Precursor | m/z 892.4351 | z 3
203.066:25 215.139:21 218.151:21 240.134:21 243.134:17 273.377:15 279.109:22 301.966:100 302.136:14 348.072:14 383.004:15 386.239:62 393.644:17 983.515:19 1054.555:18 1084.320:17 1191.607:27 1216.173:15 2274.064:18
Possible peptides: {"SDVNNQNYYSVSLHAGYYITPAAK": 0.90}
Chemical formula: C120H175N31O39; Calculated monoisotopic mass: 2674.2663 Da; Error: +6.4 ppm; Matched intensity: 43%; Backbone bonds with an ion: 7 of 23
Assignments: 218.151 is y2, 386.239 is y4, 983.515 is y9, 1054.555 is y10, 1191.607 is y11, 203.066 is b2, 302.136 is b3, 240.134 is int(PAA)

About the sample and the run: Sample details: organism: microbial community (aerobic granular sludge); extract: cation exchange resin layer extraction, protein. The proteins underwent trypsin digestion. The instrument used was Q Exactive HF.